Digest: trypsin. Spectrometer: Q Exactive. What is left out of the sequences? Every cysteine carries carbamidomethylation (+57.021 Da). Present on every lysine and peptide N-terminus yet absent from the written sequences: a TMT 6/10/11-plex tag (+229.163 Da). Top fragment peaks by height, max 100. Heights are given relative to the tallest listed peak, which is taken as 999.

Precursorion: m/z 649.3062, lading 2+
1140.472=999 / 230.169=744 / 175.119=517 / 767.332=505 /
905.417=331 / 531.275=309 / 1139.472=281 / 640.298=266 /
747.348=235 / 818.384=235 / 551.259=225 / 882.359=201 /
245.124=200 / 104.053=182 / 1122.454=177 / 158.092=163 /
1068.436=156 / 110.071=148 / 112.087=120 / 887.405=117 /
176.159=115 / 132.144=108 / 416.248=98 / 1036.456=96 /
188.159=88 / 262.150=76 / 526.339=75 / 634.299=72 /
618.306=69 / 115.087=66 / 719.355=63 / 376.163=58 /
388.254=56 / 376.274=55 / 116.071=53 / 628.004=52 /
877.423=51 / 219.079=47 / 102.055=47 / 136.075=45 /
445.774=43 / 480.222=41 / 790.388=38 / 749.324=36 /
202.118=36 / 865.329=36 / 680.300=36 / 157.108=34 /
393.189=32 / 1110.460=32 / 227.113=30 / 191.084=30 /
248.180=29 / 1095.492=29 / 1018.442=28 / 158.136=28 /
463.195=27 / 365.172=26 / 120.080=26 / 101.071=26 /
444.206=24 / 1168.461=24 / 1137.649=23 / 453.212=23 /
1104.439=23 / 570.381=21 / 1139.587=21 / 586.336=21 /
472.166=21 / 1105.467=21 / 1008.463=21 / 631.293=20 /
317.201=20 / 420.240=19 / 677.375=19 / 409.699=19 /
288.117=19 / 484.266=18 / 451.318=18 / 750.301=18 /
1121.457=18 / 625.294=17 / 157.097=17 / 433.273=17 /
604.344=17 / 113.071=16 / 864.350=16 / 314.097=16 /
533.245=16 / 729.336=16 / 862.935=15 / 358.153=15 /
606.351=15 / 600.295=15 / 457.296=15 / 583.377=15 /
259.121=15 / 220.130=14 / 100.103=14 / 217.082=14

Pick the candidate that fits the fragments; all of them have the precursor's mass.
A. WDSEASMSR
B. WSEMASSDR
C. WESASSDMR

(A)
Ion types: b and y; matched: 15 for A, 4 for B and 5 for C.

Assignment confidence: almost certain, 99%
Fragment assignments: intact tag 230.17 | y1 175.12 | y7 767.33 | b6 905.42 | b2 531.28 | precursor-H2O 2+ 640.30 | b4 747.35 | b5 818.38 | y5 551.26 | y8 882.36 | y2-NH3 245.12 | imm. M 104.05 | y1-NH3 158.09 | imm. R-NH3 112.09 | b6-H2O 887.41 | b1 416.25 | b7 1036.46 | y2 262.15 | b3 618.31 | a4 719.36 | y3-NH3 376.16 | a1 388.25 | a6 877.42 | int SM 219.08 | imm. E 102.06 | y4 480.22 | a5 790.39 | y7-H2O 749.32 | y8-NH3 865.33 | y6 680.30 | y1-H2O 157.11 | y3 393.19 | int SM-CO 191.08 | b7-H2O 1018.44 | y4-NH3 463.20 | a7 1008.46 | int SEA 288.12 | y7-NH3 750.30 | y8-H2O 864.35 | y5-H2O 533.25 | b4-H2O 729.34 | b3-H2O 600.30 | int SE 217.08